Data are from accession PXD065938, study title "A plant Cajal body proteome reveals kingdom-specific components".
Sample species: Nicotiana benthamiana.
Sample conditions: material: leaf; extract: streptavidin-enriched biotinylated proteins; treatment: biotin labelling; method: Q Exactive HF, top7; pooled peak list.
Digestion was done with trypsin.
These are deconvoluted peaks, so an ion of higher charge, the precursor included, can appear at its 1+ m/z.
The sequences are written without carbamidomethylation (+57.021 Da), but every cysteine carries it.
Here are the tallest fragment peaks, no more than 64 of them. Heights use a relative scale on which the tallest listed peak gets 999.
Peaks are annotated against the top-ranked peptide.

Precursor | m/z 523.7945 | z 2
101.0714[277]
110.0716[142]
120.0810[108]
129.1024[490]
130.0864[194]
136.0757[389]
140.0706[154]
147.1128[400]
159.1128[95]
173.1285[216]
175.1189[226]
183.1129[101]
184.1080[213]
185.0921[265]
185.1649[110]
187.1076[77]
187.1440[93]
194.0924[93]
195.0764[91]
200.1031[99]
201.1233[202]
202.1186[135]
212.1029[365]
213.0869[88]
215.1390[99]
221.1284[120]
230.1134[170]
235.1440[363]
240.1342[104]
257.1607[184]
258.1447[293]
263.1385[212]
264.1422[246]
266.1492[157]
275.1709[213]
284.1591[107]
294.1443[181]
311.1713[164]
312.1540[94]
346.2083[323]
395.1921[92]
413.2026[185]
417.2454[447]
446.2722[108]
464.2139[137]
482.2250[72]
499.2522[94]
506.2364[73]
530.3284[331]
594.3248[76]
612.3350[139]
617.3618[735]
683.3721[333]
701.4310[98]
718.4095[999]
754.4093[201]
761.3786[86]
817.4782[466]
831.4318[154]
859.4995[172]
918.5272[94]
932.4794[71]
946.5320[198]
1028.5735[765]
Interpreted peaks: 101.07 (a1) | 129.10 (y1-18) | 130.09 (y1-17) | 147.11 (y1) | 173.13 (int(TV-28)) | 183.11 (int(TV-18)) | 200.10 (int(AQ)) | 201.12 (int(TV)) | 202.12 (a2) | 212.10 (b2-18) | 213.09 (b2-17) | 230.11 (b2) | 257.16 (y2-18) | 258.14 (y2-17) | 275.17 (y2) | 311.17 (b3-18) | 312.15 (b3-17) | 346.21 (y3) | 413.20 (b4-17) | 417.25 (y4) | 499.25 (b5-18) | 530.33 (y5) | 612.34 (b6-18) | 617.36 (y6) | 683.37 (b7-18) | 718.41 (y7) | 754.41 (b8-18) | 817.48 (y8) | 918.53 (y9)
Top hit: QTVTSLAAQK
Match confidence: 99%
Modified residues: none
Chemical formula: C44H79N13O16
Calculated monoisotopic mass: 1045.5768 Da
Mass error: -2.2 ppm
Matched intensity: 58%
Bonds covered: 9 of 9
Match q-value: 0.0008
Residues the ladder does not order: none